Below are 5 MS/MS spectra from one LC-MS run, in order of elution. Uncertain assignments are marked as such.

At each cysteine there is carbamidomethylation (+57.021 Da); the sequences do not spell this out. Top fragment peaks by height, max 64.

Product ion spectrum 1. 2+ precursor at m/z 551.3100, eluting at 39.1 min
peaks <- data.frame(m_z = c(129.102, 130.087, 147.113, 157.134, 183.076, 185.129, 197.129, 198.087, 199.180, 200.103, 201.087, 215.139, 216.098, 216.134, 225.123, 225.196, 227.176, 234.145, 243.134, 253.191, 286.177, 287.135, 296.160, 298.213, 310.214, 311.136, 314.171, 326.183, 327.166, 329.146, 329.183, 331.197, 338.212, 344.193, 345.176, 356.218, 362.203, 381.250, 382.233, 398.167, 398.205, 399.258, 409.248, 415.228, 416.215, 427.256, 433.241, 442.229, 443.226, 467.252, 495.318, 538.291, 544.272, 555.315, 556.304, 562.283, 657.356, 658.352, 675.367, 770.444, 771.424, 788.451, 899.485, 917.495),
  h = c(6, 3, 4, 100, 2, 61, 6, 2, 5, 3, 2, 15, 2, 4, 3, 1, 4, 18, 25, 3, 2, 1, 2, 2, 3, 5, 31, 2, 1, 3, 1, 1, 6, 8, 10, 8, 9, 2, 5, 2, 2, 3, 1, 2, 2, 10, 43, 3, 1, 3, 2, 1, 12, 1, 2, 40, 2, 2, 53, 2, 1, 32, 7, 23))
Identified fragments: y_1-H2O = 129.102 | y_1-NH3 = 130.087 | y_1 = 147.113 | a_2 = 157.134 | internal EA-H2O = 183.076 | b_2 = 185.129 | internal QS-H2O = 198.087 | internal LL-CO = 199.180 | internal AQ = 200.103 | internal EA = 201.087 | internal LE-CO = 215.139 | internal QS = 216.098 | y_2-H2O = 216.134 | internal LE-H2O = 225.123 | internal LL = 227.176 | y_2 = 234.145 | internal LE = 243.134 | a_3 = 286.177 | internal AQS = 287.135 | b_3-H2O = 296.160 | internal EAQ-H2O = 311.136 | b_3 = 314.171 | internal EAQ = 329.146 | y_6-H2O²⁺ = 329.183 | y_3-H2O = 344.193 | y_3-NH3 = 345.176 | internal LEL = 356.218 | y_3 = 362.203 | a_4 = 399.258 | b_4-H2O = 409.248 | y_4-H2O = 415.228 | y_4-NH3 = 416.215 | b_4 = 427.256 | y_4 = 433.241 | internal LEAQ = 442.229 | y_5-H2O = 544.272 | y_5 = 562.283 | y_6-H2O = 657.356 | y_6 = 675.367 | y_7-H2O = 770.444 | y_7-NH3 = 771.424 | y_7 = 788.451 | y_8-H2O = 899.485 | y_8 = 917.495
Top candidate: ALELLEAQSK
Reliability: 0.99

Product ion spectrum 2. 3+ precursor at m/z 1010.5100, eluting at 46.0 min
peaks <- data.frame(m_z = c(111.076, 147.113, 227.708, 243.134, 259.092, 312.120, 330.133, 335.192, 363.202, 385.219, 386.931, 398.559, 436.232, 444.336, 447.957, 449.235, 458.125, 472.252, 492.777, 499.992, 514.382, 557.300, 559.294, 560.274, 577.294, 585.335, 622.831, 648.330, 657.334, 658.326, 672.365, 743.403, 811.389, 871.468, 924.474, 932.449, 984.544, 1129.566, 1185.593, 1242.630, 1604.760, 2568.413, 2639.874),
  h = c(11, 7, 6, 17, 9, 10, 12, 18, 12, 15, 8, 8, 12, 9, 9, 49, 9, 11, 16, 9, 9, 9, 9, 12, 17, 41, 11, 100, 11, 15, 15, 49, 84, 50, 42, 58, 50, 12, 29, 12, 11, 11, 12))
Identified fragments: y_1 = 147.113 | y_3 = 335.192 | internal RVE = 385.219 | y_4 = 449.235 | internal RVES = 472.252 | y_5 = 577.294 | y_6 = 648.330 | y_7 = 811.389 | y_8 = 924.474 | y_11 = 1185.593
Top candidate: VRRVESISAQ(+0.98)LEEASSTGGFLYAQNSTK
Reliability: 0.80
Next best: other (0.20)

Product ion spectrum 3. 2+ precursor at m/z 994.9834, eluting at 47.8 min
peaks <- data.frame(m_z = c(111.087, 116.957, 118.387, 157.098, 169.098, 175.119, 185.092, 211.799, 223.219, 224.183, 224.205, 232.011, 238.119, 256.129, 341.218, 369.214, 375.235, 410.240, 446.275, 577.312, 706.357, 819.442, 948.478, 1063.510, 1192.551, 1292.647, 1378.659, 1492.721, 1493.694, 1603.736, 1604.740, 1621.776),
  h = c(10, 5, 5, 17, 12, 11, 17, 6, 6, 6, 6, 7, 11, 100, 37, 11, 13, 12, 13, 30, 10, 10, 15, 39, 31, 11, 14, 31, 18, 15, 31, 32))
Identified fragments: a_2 = 157.098 | internal PA = 169.098 | y_1 = 175.119 | b_2 = 185.092 | b_3-H2O = 238.119 | b_3 = 256.129 | a_4 = 341.218 | b_4 = 369.214 | y_3 = 375.235 | internal PAIQ = 410.240 | y_4 = 446.275 | y_5 = 577.312 | y_6 = 706.357 | y_7 = 819.442 | y_8 = 948.478 | y_9 = 1063.510 | y_10 = 1192.551 | y_12 = 1378.659 | y_14-NH3 = 1603.736
Top candidate: SPAIQNSVEDELEMATVR
Reliability: 0.99

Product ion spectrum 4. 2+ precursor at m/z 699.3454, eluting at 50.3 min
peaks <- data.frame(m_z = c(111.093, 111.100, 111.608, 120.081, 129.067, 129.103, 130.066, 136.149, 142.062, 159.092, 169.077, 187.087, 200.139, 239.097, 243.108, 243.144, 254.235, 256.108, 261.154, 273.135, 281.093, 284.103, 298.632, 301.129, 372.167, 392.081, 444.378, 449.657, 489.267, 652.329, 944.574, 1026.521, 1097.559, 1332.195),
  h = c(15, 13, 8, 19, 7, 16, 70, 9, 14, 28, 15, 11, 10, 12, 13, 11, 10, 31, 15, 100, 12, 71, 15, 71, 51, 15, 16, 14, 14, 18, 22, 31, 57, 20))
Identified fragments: imm. F = 120.081 | y_1-H2O = 129.103 | imm. W = 159.092 | y_2-H2O = 243.144 | y_2 = 261.154 | a_2 = 273.135 | b_2-NH3 = 284.103 | b_2 = 301.129 | b_3 = 372.167 | y_4 = 489.267 | y_5 = 652.329 | y_8 = 1026.521 | y_9 = 1097.559
Top candidate: NWAFNLYDINK
Reliability: 0.70
Next best: NWAFNLYDLNK (0.30)
The sequence fits with Ile and with Leu.

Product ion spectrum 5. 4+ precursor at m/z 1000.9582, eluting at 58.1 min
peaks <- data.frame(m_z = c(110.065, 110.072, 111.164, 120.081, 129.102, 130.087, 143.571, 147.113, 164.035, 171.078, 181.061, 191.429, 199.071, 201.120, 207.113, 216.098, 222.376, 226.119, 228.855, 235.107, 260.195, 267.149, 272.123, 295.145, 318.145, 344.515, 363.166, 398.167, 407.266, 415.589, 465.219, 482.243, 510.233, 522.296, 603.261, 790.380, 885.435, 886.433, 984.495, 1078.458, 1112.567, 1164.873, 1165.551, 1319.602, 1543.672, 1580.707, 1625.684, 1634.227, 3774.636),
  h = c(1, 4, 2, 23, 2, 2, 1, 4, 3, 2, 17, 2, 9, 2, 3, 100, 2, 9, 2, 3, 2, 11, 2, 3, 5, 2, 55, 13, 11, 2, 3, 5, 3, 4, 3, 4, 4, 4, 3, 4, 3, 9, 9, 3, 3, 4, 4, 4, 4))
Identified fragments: imm. H = 110.072 | imm. F = 120.081 | y_1-H2O = 129.102 | y_1-NH3 = 130.087 | y_1 = 147.113 | b_2-NH3 = 199.071 | internal YA-CO = 207.113 | b_2 = 216.098 | internal PQ = 226.119 | internal YA = 235.107 | y_2 = 260.195 | internal FF-CO = 267.149 | internal FF = 295.145 | b_3 = 363.166 | internal PQGD = 398.167 | y_3 = 407.266 | a_4 = 482.243 | b_4 = 510.233 | y_4 = 522.296 | y_14²⁺ = 790.380 | y_7 = 885.435 | y_8 = 984.495 | b_10-NH3 = 1078.458 | y_10 = 1112.567 | b_23²⁺ = 1319.602
Top candidate: SQFFPQGDSTTYAHFLFNAFDTDHNGAVSFEDFIK
Reliability: 0.90

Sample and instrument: Sample organism: Homo sapiens. The data were collected using HCD fragmentation.